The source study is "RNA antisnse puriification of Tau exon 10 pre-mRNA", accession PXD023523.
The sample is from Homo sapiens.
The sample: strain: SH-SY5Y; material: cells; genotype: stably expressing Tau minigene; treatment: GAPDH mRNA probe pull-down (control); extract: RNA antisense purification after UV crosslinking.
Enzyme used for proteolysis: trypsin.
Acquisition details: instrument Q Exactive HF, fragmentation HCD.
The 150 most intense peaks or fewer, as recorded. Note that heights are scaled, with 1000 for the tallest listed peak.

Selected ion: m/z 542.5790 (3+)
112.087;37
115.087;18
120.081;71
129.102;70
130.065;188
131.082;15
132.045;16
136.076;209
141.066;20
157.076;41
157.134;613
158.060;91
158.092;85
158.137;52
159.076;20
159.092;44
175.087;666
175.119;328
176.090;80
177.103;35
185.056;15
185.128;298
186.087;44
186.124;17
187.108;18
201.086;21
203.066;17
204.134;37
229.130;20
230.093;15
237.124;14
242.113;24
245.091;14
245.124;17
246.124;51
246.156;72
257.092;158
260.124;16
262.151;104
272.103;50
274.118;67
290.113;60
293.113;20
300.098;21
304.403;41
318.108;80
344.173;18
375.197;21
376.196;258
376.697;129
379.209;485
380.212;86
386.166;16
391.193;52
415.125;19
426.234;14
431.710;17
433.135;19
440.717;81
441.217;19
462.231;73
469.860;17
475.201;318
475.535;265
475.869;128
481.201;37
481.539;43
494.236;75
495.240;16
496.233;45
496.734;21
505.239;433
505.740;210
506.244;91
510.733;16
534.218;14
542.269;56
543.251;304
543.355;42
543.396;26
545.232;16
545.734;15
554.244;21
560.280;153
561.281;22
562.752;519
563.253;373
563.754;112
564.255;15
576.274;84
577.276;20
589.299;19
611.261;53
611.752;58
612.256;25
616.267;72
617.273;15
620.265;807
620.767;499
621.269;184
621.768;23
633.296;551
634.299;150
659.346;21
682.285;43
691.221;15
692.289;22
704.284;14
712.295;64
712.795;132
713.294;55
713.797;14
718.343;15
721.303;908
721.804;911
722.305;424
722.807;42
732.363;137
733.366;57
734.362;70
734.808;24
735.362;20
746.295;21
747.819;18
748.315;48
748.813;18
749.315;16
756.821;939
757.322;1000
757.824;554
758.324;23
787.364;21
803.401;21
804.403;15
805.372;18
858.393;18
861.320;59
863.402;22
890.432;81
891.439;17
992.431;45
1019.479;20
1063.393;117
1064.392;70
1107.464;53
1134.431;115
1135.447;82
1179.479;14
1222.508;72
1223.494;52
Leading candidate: IAW[+15.9949]DDEETRDGFR - 0.90
Molecular formula: C69H100N20O26; Mass error: +2.1 ppm; Matched intensity: 67%; Cleavages seen: 10 of 12; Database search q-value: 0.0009; From protein: Propionyl-CoA carboxylase alpha chain, mitochondrial (PCCA, P05165); Location: 231-243; Observed mass: 1624.715 Da
Labelled peaks: 112.087 -> R-17 immonium; 120.081 -> F immonium; 157.134 -> a2; 158.092 -> y1-17; 158.137 -> a2+i; 159.092 -> W immonium; 175.119 -> y1; 185.128 -> b2; 246.124 -> int AW[+15.9949]-28; 274.118 -> int AW[+15.9949]; 290.113 -> int W[+15.9949]D-28; 318.108 -> int W[+15.9949]D; 376.196 -> y6(2+); 376.697 -> y6(2+)+i; 379.209 -> y3; 380.212 -> y3+i; 431.710 -> y7-18(2+); 433.135 -> int W[+15.9949]DD; 440.717 -> y7(2+); 441.217 -> y7(2+)+i; 481.201 -> y11(3+); 481.539 -> y11(3+)+i; 494.236 -> y4; 495.240 -> y4+i; 496.233 -> y8-18(2+); 496.734 -> y8-18(2+)+i; 505.239 -> y8(2+); 505.740 -> y8(2+)+i; 506.244 -> y8(2+)+2i; 554.244 -> y9-17(2+); 562.752 -> y9(2+); 563.253 -> y9(2+)+i; 563.754 -> y9(2+)+2i; 564.255 -> y9(2+)+3i; 611.261 -> y10-18(2+); 611.752 -> y10-17(2+); 612.256 -> y10-17(2+)+i; 620.265 -> y10(2+); 620.767 -> y10(2+)+i; 621.269 -> y10(2+)+2i; 621.768 -> y10(2+)+3i; 712.295 -> y11-18(2+); 712.795 -> y11-17(2+); 713.294 -> y11-17(2+)+i; 713.797 -> y11-17(2+)+2i; 721.303 -> y11(2+); 721.804 -> y11(2+)+i; 722.305 -> y11(2+)+2i; 722.807 -> y11(2+)+3i; 734.362 -> y6-17; 735.362 -> y6-17+i; 746.295 -> b6; 747.819 -> y12-18(2+); 756.821 -> y12(2+); 757.322 -> y12(2+)+i; 757.824 -> y12(2+)+2i; 758.324 -> y12(2+)+3i; 863.402 -> y7-17; 1107.464 -> y9-17; 1222.508 -> y10-17